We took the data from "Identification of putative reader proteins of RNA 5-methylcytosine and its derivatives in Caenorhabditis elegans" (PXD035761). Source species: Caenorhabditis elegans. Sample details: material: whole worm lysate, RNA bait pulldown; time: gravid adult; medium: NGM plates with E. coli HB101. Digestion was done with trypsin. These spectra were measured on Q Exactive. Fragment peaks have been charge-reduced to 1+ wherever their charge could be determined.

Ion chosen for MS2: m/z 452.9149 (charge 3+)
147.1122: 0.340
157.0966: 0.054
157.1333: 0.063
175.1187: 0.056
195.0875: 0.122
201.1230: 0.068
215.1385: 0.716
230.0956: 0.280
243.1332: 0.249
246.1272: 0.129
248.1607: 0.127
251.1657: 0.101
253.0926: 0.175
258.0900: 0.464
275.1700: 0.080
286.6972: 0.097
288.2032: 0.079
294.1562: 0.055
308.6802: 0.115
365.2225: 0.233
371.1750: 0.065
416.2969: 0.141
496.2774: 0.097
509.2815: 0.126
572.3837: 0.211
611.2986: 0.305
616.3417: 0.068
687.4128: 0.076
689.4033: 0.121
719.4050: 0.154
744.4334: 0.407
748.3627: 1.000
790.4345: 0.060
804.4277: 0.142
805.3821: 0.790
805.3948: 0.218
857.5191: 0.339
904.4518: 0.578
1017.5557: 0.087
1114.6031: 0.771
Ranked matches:
* LEPC(+57.02)LGN(+0.98)GVLRK	0.99
Formula: C58H101N17O18S | Theoretical neutral mass: 1355.7231 Da | Error: -0.2 ppm | Bond coverage: 8 of 11 | Protein: Uterine Lumin Expressed/locailized (ule-2, Q067X2) | Protein positions: 102-113 | Species: Caenorhabditis elegans
Interpreted peaks: 1114.6031 is y(10)+, 215.1385 is a(2)+, 744.4334 is y(7)+, 147.1122 is y(1)+, 857.5191 is y(8)+, 243.1332 is b(2)+, 572.3837 is y(5)+, 416.2969 is y(3)+, 509.2815 is y(9)++, 286.6972 is y(5)++, 1017.5557 is y(9)+, 687.4128 is y(6)+, 371.1750 is int(PC(+57.02)L)